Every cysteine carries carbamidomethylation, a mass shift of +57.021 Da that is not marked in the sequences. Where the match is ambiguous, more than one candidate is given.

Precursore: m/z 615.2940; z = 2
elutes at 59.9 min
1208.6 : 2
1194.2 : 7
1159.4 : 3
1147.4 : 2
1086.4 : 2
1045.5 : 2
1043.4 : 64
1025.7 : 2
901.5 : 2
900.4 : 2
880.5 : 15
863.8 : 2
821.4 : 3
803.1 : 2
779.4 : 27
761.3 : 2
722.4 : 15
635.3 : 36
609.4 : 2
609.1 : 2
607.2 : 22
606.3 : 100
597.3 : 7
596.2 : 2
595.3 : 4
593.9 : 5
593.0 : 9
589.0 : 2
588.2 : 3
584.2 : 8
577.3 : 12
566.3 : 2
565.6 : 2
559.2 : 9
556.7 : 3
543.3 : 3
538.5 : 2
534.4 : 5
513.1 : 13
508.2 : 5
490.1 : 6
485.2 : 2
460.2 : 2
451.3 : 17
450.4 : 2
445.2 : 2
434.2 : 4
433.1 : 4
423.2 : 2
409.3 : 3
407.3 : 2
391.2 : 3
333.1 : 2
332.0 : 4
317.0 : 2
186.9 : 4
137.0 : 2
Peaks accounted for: y3 409.3 | y5 635.3 | y6 722.4 | y7 779.4 | y8 880.5 | y9 1043.4 | b4 451.3 | b5 508.2 | b6 595.3 | b8 821.4 | y3-H2O 391.2 | y10-H2O^2 556.7 | b3-H2O 332.0 | b4-H2O 433.1 | b4-NH3 434.2 | b6-H2O 577.3 | a4 423.2 | p-H2O^2 606.3 | b6 iso1 596.2
Putative peptide: VSYTGSPESFR
Probability: 99%
Molecular formula: C54H80N14O19 | Theoretical neutral mass: 1228.5724 Da | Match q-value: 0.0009 | Protein match: 2-amino-3,7-dideoxy-D-threo-hept-6-ulosonate synthase (aroA2, A0A975GNG0) | Residues the ladder does not order: V1-S2, P7-E8, S9-R11

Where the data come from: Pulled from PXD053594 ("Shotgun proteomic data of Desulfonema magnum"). The sample originates from Desulfonema magnum str. Montpellier. The study asks how the sulfate-reducing Desulfobacteraceae family achieves its broad substrate range, using proteogenomics of six representative species grown on many substrates. This dataset holds shotgun proteomes of Desulfonema magnum cells grown with different single organic substrates (aliphatic acids and aromatic compounds), one run per substrate here. Conditions of this sample: material: cells; medium: 4-hydroxybenzoate; extract: whole-cell lysate, in-solution tryptic digest (shotgun). The peptides result from digestion with trypsin. The data come from Bruker Daltonics amaZon series. Low-resolution MS/MS; allow 0.5 m/z on fragment masses.